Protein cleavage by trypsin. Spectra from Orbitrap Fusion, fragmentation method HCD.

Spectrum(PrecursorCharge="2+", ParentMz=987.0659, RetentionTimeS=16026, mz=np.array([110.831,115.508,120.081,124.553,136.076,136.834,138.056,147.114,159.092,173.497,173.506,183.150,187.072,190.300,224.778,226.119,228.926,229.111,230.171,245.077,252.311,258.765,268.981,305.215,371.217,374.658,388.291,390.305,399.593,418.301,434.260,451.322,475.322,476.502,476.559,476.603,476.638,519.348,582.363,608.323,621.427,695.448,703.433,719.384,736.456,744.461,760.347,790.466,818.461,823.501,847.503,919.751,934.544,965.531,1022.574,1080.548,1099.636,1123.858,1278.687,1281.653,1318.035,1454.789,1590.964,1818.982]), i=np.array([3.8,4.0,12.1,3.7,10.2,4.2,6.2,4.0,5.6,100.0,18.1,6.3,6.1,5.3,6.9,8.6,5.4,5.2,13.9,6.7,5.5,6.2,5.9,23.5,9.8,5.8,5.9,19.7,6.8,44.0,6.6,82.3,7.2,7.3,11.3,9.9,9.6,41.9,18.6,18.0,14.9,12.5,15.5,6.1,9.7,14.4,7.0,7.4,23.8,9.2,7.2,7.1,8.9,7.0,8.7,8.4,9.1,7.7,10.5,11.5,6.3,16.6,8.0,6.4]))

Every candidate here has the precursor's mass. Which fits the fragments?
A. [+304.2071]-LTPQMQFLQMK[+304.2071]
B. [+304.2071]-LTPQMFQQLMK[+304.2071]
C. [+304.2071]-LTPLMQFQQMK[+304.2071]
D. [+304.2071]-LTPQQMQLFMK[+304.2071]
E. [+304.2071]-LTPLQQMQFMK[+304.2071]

B - [+304.2071]-LTPQMFQQLMK[+304.2071].

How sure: very high
Fragment ions: 451.322 is y_1, 418.301 is b_1, 519.348 is b_2, 305.215 is whole tag, 390.305 is a_1, 582.363 is y_2, 1454.789 is y_9, 744.461 is b_4, 695.448 is y_3, 120.081 is imm(F), 1278.687 is b_8, 823.501 is y_4, 934.544 is y_5-NH3, 1022.574 is b_6, 760.347 is internal-PQMFQQ, 719.384 is y_9-NH3 2+